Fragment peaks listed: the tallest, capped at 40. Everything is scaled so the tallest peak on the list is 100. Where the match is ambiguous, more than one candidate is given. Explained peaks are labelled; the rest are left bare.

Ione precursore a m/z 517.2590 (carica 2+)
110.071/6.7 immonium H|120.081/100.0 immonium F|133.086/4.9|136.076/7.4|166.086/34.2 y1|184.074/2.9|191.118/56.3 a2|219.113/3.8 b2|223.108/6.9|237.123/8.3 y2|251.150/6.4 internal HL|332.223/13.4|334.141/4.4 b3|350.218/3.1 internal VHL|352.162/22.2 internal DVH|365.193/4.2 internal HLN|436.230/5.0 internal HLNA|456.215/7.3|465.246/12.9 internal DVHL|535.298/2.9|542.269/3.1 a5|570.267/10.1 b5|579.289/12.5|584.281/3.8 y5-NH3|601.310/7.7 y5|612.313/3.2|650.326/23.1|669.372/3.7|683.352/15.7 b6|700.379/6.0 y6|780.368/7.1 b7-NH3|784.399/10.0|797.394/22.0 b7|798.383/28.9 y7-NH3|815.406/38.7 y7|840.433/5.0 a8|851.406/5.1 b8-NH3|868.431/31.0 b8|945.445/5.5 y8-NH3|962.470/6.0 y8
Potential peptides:
* AFDVHLNAF [99%]
Modified residues: none
Molecular formula: C49H68N12O13
Bond coverage: 8 of 8
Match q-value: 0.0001
Taxon: Homo sapiens
Stretches of unproven order: none

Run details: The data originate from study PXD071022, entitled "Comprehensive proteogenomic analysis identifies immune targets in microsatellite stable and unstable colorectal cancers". Sample organism: Homo sapiens. Sample conditions: material: primary tumor tissue (sigmoid colon); clinical group: colon adenocarcinoma; extract: HLA class I peptides (W6/32 immunoprecipitation). No digest: the peptides were measured without adding a protease. The instrument was Orbitrap Ascend.